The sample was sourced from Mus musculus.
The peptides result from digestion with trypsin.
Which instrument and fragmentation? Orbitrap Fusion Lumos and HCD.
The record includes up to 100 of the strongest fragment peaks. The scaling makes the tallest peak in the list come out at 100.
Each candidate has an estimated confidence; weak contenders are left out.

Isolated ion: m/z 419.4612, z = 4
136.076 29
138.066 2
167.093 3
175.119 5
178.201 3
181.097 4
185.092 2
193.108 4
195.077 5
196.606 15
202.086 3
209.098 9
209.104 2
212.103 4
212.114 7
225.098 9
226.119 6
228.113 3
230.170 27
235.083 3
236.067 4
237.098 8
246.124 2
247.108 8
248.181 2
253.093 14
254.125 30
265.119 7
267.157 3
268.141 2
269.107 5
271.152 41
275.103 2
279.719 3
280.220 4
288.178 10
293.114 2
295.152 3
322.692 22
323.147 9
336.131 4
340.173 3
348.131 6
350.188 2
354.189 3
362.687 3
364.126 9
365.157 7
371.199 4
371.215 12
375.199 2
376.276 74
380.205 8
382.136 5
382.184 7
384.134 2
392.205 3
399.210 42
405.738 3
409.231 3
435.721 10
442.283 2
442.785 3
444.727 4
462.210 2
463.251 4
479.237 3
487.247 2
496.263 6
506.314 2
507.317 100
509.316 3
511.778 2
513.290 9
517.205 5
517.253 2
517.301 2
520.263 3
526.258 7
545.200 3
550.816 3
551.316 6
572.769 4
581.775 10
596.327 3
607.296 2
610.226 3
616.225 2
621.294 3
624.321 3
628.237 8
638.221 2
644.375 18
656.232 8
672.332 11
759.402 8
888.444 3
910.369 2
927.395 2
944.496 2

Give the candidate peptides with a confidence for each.
NRQPQYEDHMK(tmt), near certain

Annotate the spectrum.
[(136.076, "imm(Y)"), (225.098, "int(DH-CO)"), (226.119, "int(QP)"), (230.170, "tag ion"), (253.093, "int(DH)"), (254.125, "b2-NH3"), (265.119, "int(YE-CO)"), (269.107, "int(HM)"), (271.152, "b2"), (275.103, "int(YE-H2O)"), (293.114, "int(YE)"), (322.692, "y3²⁺"), (364.126, "int(EDH-H2O)"), (371.199, "y4-H2O²⁺"), (371.215, "a3"), (376.276, "y1"), (380.205, "y4²⁺"), (382.136, "int(EDH)"), (382.184, "b3-NH3"), (384.134, "int(DHM)"), (399.210, "b3"), (435.721, "y5-H2O²⁺"), (444.727, "y5²⁺"), (479.237, "b4-NH3"), (496.263, "b4"), (507.317, "y2"), (517.253, "y6-H2O²⁺"), (526.258, "y6²⁺"), (545.200, "int(YEDH)"), (581.775, "y7-NH3²⁺"), (596.327, "a5"), (607.296, "b5-NH3"), (624.321, "b5"), (644.375, "y3"), (759.402, "y4"), (888.444, "y5")]

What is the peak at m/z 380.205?
It is y4²⁺ at m/z 380.205: the last 4 residues (DHMK), charge 2+.

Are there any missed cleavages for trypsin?
1 found, after R2.

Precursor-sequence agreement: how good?
Since the calculated m/z is 419.4609, the error works out to +0.6 ppm.

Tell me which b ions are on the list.
b2, b3, b4 and b5.